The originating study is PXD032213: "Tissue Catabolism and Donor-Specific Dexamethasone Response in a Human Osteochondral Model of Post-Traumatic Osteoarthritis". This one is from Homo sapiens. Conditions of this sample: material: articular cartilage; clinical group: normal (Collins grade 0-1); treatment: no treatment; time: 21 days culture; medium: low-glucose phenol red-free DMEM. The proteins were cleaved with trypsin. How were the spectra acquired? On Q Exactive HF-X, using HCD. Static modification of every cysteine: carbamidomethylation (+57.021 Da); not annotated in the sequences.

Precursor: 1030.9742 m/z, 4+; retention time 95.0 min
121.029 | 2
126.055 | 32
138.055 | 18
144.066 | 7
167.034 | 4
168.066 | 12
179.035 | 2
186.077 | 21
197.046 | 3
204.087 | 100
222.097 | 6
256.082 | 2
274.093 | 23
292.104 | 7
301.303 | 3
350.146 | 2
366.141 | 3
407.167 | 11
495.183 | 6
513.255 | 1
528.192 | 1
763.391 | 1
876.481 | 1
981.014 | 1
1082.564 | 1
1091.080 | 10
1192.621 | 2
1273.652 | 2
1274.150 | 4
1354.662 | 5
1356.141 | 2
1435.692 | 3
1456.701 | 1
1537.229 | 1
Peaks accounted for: -
Sequence: unknown
Observed mass: 4119.868 Da